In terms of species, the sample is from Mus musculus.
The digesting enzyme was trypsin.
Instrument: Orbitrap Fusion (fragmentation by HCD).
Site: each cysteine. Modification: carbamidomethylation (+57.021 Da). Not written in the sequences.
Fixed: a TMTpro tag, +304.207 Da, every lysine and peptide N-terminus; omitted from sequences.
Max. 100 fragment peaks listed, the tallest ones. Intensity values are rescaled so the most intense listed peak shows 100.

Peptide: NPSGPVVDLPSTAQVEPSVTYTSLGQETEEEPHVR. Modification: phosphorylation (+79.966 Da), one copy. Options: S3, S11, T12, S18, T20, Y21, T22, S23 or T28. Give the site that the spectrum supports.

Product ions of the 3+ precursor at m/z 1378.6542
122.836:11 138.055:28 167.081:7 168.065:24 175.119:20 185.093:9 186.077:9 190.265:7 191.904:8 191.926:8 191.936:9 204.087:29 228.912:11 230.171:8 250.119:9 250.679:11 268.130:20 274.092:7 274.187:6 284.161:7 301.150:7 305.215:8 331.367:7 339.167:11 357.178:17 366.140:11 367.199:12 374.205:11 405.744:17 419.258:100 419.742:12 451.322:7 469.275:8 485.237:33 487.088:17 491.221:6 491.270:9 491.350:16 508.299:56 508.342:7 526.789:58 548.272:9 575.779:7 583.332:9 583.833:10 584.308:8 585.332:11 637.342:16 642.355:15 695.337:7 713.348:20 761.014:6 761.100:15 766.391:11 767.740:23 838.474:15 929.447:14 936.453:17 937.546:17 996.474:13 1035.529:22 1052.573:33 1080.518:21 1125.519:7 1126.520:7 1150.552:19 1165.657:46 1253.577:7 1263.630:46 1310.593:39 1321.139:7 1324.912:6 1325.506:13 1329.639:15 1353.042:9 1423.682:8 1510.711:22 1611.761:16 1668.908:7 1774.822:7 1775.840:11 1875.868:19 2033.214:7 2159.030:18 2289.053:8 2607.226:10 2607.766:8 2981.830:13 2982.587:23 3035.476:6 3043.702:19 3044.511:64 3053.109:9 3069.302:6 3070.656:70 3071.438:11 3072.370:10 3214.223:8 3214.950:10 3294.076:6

The site is S3: NPS[Phospho]GPVVDLPSTAQVEPSVTYTSLGQETEEEPHVR. ion(s): b7 at 1035.529, b8 at 1150.552 and b9 at 1263.630 | fits: S3 | does not fit: S11. Supporting ion data: b7 at 1035.529, b8 at 1150.552 and b9 at 1263.630. Fit: S3, not T12. For b7 at 1035.529, b8 at 1150.552 and b9 at 1263.630, S3 gives a match and placement on S18 gives none.

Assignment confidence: high
Interpreted peaks:
| m/z | ion |
|---|---|
| 175.119 | y1 |
| 274.187 | y2 |
| 508.299 | y4 |
| 637.342 | y5 |
| 766.391 | y6 |
| 996.474 | y8 |
| 1125.519 | y9 |
| 1253.577 | y10 |
| 1310.593 | y11 |
| 1423.682 | y12 |
| 1510.711 | y13 |
| 1611.761 | y14 |
| 1774.822 | y15 |
| 1875.868 | y16 |
| 2159.030 | y19 |
| 419.258 | b1 |
| 936.453 | b6 |
| 1035.529 | b7 |
| 1150.552 | b8 |
| 1263.630 | b9 |
| 491.270 | y4-NH3 |
| 585.332 | b3-H3PO4 |
| 642.355 | b4-H3PO4 |
| 838.474 | b6-H3PO4 |
| 937.546 | b7-H3PO4 |
| 1052.573 | b8-H3PO4 |
| 1165.657 | b9-H3PO4 |
| 284.161 | int(PSV) |
| 301.150 | int(TAQ) |
| 339.167 | int(QVE-H2O) |
| 357.178 | int(QVE) |
| 485.237 | int(PSTAQ) |
| 548.272 | int(PSVTY) |
| 584.308 | int(PSTAQV) |
| 305.215 | intact tag |
| 1126.520 | y9 isotope |
| 1775.840 | y15 isotope |